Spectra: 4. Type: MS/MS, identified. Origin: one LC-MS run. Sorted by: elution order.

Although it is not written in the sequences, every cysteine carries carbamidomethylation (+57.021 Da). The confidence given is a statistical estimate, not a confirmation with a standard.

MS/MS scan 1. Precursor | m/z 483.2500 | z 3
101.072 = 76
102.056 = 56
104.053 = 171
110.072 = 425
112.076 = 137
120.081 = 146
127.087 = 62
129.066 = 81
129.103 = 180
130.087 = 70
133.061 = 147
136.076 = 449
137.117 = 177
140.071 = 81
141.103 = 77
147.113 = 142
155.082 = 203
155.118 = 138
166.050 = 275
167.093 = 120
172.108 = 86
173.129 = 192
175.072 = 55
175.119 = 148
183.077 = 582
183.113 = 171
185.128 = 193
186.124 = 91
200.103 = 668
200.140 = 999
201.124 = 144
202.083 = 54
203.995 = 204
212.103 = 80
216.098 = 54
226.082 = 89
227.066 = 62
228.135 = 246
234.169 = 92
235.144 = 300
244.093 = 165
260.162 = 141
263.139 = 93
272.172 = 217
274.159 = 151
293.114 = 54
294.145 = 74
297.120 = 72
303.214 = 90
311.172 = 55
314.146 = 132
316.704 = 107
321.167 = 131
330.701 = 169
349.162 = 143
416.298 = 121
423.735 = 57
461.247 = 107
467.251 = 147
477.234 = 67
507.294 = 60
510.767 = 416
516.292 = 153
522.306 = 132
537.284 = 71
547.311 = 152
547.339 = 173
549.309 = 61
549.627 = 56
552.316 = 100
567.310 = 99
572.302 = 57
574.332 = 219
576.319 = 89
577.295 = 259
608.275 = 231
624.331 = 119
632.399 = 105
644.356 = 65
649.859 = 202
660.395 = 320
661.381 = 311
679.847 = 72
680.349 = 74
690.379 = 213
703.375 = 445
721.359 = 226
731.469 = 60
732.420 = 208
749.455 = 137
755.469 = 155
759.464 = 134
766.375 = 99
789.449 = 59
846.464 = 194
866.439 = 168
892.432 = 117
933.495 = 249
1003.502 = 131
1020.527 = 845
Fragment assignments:
147.113: y(1) +K
303.214: y(2) +R
416.298: y(3) +L
547.339: y(4) +M
661.381: y(5) +N
732.420: y(6) +A
846.464: y(7) +N
423.735: y(7)++
933.495: y(8) +S
467.251: y(8)++
1020.527: y(9) +S
510.767: y(9)++
567.310: y(10)++ +I
624.331: y(11)++ +N
200.103: b(2) +AQ
314.146: b(3) +N
129.103: y(1)-H2O
130.087: y(1)-NH3
200.140: y(3)-NH3++
644.356: y(5)-NH3
1003.502: y(9)-NH3
679.847: y(12)-NH3++
183.077: b(2)-NH3
297.120: b(3)-NH3
172.108: a(2)
101.072: imm. Q
104.053: imm. M
680.349: y(12)-NH3++ isotope
Match: AQNISSNANMLRK picked at isotope +1 0.85 / AQN[+0.9840]ISSNANMLRK 0.05
Mods: none
Bond coverage: 11 of 12
Neutral mass: 1446.728 Da (M+1 peak)
Order taken from the database: A1-Q2

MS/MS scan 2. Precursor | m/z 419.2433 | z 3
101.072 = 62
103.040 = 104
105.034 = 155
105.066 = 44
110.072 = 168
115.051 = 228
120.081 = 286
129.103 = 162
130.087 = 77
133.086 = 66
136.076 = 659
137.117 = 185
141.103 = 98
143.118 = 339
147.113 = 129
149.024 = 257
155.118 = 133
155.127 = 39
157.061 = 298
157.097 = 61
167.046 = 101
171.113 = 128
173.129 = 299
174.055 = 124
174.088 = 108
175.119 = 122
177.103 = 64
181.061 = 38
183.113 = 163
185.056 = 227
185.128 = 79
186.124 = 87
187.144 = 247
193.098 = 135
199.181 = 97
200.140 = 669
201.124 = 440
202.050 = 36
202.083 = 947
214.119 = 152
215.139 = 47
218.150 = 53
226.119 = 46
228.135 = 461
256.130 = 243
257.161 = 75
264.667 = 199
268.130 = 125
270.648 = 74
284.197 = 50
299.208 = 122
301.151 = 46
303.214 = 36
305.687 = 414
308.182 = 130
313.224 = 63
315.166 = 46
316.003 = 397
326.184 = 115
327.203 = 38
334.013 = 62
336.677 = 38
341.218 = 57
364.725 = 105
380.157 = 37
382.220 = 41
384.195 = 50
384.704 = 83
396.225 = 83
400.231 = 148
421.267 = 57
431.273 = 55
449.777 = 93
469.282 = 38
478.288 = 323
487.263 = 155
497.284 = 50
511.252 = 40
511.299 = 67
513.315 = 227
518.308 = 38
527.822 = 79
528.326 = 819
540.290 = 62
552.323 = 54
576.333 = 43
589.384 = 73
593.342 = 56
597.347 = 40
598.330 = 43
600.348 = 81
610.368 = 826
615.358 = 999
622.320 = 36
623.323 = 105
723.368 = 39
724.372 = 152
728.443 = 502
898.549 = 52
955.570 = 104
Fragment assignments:
147.113: y(1) +K
303.214: y(2) +R
431.273: y(3) +Q
528.326: y(4) +P
264.667: y(4)++
615.358: y(5) +S
308.182: y(5)++
728.443: y(6) +L
364.725: y(6)++
421.267: y(7)++ +L
898.549: y(8) +G
449.777: y(8)++
955.570: y(9) +G
478.288: y(9)++
527.822: y(10)++ +V
202.083: b(2) +SN
301.151: b(3) +V
129.103: y(1)-H2O
130.087: y(1)-NH3
511.299: y(4)-NH3
597.347: y(5)-H2O
598.330: y(5)-NH3
469.282: y(9)-H2O++
576.333: y(11)-NH3++
185.056: b(2)-NH3
511.252: b(6)-NH3
174.088: a(2)
214.119: internal VGG
228.135: internal GGL
284.197: internal GLL
327.203: internal VGGL
341.218: internal GGLL
382.220: internal PQR
101.072: imm. Q
Match: SNVGGLLSPQRK 0.99
Mods: none
Bond coverage: 10 of 11
Neutral mass: 1254.708 Da
Order taken from the database: S1-N2

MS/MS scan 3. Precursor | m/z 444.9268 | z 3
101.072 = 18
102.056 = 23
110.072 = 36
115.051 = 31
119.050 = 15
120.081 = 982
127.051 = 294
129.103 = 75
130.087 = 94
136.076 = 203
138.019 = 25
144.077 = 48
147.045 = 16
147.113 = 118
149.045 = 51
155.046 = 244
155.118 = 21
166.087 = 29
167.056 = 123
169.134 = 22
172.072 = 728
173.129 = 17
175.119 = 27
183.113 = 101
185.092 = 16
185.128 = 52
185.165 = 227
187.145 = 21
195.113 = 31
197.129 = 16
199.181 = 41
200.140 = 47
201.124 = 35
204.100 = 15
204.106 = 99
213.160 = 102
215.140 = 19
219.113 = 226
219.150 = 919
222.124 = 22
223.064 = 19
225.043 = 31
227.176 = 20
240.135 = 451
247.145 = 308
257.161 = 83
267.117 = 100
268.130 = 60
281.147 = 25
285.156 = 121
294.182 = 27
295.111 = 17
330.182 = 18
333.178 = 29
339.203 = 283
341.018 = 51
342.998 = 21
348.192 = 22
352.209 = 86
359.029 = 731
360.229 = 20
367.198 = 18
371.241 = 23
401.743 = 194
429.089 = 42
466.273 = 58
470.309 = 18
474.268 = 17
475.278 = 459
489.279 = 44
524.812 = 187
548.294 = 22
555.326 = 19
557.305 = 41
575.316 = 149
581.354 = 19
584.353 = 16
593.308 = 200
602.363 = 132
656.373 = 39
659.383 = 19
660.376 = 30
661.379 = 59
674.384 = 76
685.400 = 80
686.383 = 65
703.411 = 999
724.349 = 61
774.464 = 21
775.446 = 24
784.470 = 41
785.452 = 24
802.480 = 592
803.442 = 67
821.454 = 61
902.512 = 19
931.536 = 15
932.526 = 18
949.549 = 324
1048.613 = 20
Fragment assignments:
147.113: y(1) +K
333.178: y(3) +GE
489.279: y(4) +R
602.363: y(5) +L
703.411: y(6) +T
352.209: y(6)++
802.480: y(7) +V
401.743: y(7)++
949.549: y(8) +F
475.278: y(8)++
1048.613: y(9) +V
524.812: y(9)++
581.354: y(10)++ +I
172.072: b(2) +GN
285.156: b(3) +I
129.103: y(1)-H2O
130.087: y(1)-NH3
584.353: y(5)-H2O
685.400: y(6)-H2O
686.383: y(6)-NH3
784.470: y(7)-H2O
785.452: y(7)-NH3
931.536: y(8)-H2O
932.526: y(8)-NH3
466.273: y(8)-H2O++
155.046: b(2)-NH3
268.130: b(3)-NH3
367.198: b(4)-NH3
144.077: a(2)
257.161: a(3)
173.129: internal VT-CO
183.113: internal VT-H2O
185.165: internal IV-CO
187.145: internal TL-CO
197.129: internal TL-H2O
201.124: internal VT
213.160: internal IV
215.140: internal TL
219.150: internal VF-CO
247.145: internal VF
330.182: internal FVT-H2O
348.192: internal FVT
360.229: internal IVF
371.241: internal TLR
470.309: internal VTLR
474.268: internal NIVF
102.056: imm. E
120.081: imm. F
Match: GNIVFVTLRGEK 0.99
Mods: none
Bond coverage: 9 of 11
Neutral mass: 1331.759 Da
Order taken from the database: G1-N2, G10-E11

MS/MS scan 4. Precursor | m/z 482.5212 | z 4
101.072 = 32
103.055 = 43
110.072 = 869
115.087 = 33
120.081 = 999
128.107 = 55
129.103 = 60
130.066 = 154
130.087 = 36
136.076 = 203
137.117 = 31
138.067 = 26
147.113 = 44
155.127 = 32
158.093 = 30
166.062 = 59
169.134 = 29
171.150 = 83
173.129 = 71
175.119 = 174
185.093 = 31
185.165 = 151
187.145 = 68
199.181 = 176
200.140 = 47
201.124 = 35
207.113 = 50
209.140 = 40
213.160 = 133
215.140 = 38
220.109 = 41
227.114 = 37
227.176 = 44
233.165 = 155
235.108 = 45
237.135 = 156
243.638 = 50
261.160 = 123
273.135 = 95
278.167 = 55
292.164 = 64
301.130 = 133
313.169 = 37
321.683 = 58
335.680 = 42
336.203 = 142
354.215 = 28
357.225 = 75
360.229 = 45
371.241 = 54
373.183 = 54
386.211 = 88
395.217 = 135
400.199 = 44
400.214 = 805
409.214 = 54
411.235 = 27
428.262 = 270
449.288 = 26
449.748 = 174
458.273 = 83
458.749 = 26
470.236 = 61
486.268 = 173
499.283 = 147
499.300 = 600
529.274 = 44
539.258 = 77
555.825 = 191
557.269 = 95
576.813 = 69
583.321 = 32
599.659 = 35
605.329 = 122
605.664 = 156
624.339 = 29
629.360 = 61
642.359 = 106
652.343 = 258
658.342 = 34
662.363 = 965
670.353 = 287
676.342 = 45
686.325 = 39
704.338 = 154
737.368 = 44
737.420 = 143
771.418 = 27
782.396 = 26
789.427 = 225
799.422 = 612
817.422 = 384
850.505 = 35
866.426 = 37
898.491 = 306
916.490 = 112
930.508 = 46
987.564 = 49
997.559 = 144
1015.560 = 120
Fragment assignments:
175.119: y(1) +R
371.241: y(3) +PV
428.262: y(4) +G
499.300: y(5) +A
662.363: y(6) +Y
799.422: y(7) +H
400.214: y(7)++
898.491: y(8) +V
449.748: y(8)++
997.559: y(9) +V
499.283: y(9)++
555.825: y(10)++ +I
629.360: y(11)++ +F
605.329: y(16)+++
201.124: b(2) +LS
357.225: b(3) +R
486.268: b(4) +E
243.638: b(4)++
583.321: b(5) +P
292.164: b(5)++
670.353: b(6) +S
335.680: b(6)++
817.422: b(7) +F
409.214: b(7)++
930.508: b(8) +I
158.093: y(1)-NH3
354.215: y(3)-NH3
411.235: y(4)-NH3
782.396: y(7)-NH3
652.343: b(6)-H2O
173.129: a(2)
458.273: a(4)
642.359: a(6)
789.427: a(7)
185.093: internal PS
185.165: internal IV-CO
207.113: internal SF-CO
209.140: internal VH-CO
213.160: internal IV
233.165: internal FI-CO
235.108: internal SF
237.135: internal VH
261.160: internal FI
273.135: internal HY-CO
301.130: internal HY
336.203: internal VVH
360.229: internal FIV
373.183: internal SRE
400.199: internal VHY
449.288: internal IVVH
470.236: internal SREP
110.072: imm. H
120.081: imm. F
136.076: imm. Y
605.664: y(16)+++ isotope
Match: LSREPSFIVVHYAGPVR 0.99
Mods: none
Bond coverage: 15 of 16
Neutral mass: 1926.056 Da
Order taken from the database: P15-V16

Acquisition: Source organism: Homo sapiens. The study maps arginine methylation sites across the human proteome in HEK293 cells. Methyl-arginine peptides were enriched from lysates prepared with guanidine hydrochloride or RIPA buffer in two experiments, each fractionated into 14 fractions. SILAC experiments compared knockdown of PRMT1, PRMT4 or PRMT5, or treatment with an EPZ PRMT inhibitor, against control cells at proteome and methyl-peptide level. Conditions of this sample: strain: HEK293; material: cells; method: SILAC labelling; fraction: 06. Cleaved with trypsin. Fragmentation method: HCD.